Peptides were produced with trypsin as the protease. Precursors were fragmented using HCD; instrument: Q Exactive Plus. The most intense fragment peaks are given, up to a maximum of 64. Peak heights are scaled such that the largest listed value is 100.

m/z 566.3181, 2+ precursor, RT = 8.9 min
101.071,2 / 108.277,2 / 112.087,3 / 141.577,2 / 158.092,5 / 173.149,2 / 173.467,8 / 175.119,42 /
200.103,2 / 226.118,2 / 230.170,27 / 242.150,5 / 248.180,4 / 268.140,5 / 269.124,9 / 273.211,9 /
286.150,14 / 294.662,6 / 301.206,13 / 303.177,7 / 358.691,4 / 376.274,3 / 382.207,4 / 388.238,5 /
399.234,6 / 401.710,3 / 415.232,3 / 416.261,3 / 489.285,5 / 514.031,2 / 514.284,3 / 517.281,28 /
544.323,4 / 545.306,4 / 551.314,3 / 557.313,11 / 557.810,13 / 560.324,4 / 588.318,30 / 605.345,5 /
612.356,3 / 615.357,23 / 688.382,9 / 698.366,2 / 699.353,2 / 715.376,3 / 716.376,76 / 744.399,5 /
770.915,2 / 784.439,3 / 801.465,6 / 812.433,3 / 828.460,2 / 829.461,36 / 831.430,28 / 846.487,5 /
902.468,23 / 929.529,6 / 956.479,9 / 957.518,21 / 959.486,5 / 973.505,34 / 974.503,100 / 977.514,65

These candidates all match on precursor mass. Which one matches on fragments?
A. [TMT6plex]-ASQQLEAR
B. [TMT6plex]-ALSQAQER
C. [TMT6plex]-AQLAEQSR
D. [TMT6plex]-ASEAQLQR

D ([TMT6plex]-ASEAQLQR). b and y ion matches: 6 for A, 4 for B, 4 for C and 14 for D.

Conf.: very strong
Annotation:
- 175.119: y1 +R
- 303.177: y2 +Q
- 416.261: y3 +L
- 544.323: y4 +Q
- 615.357: y5 +A
- 744.399: y6 +E
- 831.430: y7 +S
- 301.206: b1 +[TMT6plex]-A
- 388.238: b2 +S
- 517.281: b3 +E
- 588.318: b4 +A
- 716.376: b5 +Q
- 829.461: b6 +L
- 957.518: b7 +Q
- 158.092: y1-NH3
- 286.150: y2-NH3
- 399.234: y3-NH3
- 698.366: b5-H2O
- 699.353: b5-NH3
- 812.433: b6-NH3
- 273.211: a1
- 489.285: a3
- 560.324: a4
- 688.382: a5
- 801.465: a6
- 929.529: a7
- 557.313: parent-H2O++
- 557.810: parent-NH3++
- 200.103: int AQ
- 242.150: int QL
- 101.071: immonium Q
- 112.087: immonium R-NH3
- 230.170: whole tag